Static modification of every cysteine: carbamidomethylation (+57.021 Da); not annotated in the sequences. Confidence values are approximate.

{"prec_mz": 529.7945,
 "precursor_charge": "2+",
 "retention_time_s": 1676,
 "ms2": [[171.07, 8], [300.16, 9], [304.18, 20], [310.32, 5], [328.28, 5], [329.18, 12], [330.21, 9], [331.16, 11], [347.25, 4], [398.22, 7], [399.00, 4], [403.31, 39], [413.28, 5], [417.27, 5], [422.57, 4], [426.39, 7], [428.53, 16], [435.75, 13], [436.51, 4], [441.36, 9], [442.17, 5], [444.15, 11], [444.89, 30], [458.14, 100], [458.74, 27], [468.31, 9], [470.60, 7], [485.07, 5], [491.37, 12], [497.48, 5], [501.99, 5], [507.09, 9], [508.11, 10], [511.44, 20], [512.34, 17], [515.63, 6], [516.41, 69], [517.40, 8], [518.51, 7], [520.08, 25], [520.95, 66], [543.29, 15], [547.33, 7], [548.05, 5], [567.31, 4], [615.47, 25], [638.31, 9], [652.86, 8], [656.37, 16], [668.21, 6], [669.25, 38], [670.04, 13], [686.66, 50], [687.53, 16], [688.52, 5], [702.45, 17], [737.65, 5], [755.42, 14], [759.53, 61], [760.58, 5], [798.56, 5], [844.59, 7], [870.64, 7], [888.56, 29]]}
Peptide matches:
1. GLEGSVIVER: very high, 99%
Chemical formula: C45H79N13O16
Calculated monoisotopic mass: 1057.5768 Da
Mass error: -2.2 ppm
Intensity explained: 46%
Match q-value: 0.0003
From protein: Chaperonin GroEL (groEL, P28598)
Position in protein: 456-465
Observed mass: 1057.574 Da
Order not fixed by the main ion series: G1-L2, E9-R10
Fragment ions: 304.18 = y2; 403.31 = y3; 516.41 = y4; 615.47 = y5; 702.45 = y6; 759.53 = y7; 888.56 = y8; 444.89 = y8++; 171.07 = b2; 300.16 = b3; 444.15 = b5; 543.29 = b6; 656.37 = b7; 755.42 = b8; 426.39 = b5-H2O; 638.31 = b7-H2O; 329.18 = a4; 520.95 = p-H2O++; 517.40 = y4 isotope; 760.58 = y7 isotope

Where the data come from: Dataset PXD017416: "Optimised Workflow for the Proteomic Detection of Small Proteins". The biological source of the sample is Bacillus subtilis subsp. subtilis str. 168. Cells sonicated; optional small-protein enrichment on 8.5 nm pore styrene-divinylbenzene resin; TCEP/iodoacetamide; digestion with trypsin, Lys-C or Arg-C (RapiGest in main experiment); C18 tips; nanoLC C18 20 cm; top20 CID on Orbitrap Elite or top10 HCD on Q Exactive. Recorded for this sample: strain: 168 trp+; material: cells (intracellular proteins); extract: Arg-C digest; method: LTQ Orbitrap Elite, CID. Peptides were generated by digestion with trypsin. MS/MS fragmentation: CID. Low-resolution MS/MS; allow 0.5 m/z on fragment masses.